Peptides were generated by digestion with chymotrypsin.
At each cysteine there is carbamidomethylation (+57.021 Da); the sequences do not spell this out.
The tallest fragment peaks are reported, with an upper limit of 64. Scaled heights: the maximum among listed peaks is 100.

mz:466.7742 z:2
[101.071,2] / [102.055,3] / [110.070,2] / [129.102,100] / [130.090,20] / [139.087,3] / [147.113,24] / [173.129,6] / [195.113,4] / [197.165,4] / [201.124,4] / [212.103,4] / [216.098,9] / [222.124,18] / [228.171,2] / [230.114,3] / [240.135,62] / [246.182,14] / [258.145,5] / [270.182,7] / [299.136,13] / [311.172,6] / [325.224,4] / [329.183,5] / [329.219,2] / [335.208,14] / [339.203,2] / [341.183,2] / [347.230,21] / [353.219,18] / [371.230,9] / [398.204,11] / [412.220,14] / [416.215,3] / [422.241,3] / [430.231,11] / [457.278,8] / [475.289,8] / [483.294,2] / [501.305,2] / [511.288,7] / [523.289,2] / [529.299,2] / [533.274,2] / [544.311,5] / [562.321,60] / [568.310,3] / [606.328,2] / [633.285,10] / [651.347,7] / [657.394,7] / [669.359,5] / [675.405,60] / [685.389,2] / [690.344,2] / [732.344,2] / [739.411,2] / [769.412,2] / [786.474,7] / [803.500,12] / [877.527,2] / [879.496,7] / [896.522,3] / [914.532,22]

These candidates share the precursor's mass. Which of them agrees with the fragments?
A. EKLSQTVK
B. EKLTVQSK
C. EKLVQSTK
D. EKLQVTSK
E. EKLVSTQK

Option A.

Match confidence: 99%
Peak annotations: 101.07 immonium Q, 102.06 a1, 129.10 y1-H2O, 147.11 y1, 173.13 int. LS-CO, 201.12 int. LS, 212.10 int. QT-H2O, 216.10 int. SQ, 228.17 y2-H2O, 230.11 int. QT, 240.14 b2-H2O, 246.18 y2, 258.15 b2, 311.17 int. LSQ-H2O, 329.18 int. LSQ, 329.22 y3-H2O, 347.23 y3, 353.22 b3-H2O, 371.23 b3, 416.22 int. SQTV, 430.23 int. LSQT, 457.28 y4-H2O, 475.29 y4, 544.31 y5-H2O, 562.32 y5, 568.31 b5-H2O, 657.39 y6-H2O, 669.36 b6-H2O, 675.41 y6, 769.41 b7-NH3, 786.47 y7-NH3, 803.50 y7